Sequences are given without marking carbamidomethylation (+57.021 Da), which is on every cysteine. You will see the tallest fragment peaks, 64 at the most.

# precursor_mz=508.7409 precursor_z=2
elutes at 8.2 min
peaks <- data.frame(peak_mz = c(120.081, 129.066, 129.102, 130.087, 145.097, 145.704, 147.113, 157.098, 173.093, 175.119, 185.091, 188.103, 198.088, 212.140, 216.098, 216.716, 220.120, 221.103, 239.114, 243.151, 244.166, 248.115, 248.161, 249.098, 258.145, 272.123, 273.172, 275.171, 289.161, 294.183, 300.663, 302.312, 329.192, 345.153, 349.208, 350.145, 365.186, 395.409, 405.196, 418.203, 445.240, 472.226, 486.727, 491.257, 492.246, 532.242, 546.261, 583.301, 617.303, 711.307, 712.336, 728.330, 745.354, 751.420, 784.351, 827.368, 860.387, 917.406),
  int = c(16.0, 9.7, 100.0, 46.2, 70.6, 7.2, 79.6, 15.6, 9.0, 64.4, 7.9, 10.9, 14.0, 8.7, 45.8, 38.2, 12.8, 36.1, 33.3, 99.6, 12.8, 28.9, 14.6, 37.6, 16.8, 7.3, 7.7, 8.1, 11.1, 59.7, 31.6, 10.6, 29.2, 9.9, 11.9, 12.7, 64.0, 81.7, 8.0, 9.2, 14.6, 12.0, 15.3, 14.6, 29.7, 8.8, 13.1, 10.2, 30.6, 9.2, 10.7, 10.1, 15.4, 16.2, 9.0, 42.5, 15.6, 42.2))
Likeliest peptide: VGDQAQENR (99%)
Monoisotopic mass: 1015.4683 Da
Precursor mass error: -1.0 ppm
Protein match: Polymeric immunoglobulin receptor (Pigr, O70570)
Location: 619-627
Measured neutral mass: 1015.467 Da
Cleavage: one end was not made by the enzyme
Order taken from the database: none
Ions assigned: 129.102 = a2; 157.098 = b2; 175.119 = y1; 272.123 = b3; 289.161 = y2; 418.203 = y3; 546.261 = y4; 617.303 = y5; 728.330 = b7; 745.354 = y6; 860.387 = y7; 917.406 = y8

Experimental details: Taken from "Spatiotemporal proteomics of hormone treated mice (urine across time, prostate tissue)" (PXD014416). Biological source: Mus musculus. Sample conditions: material: prostate; treatment: untreated; time: 8 weeks. The peptides come from proteins digested with trypsin. Acquisition details: instrument Q Exactive, fragmentation HCD.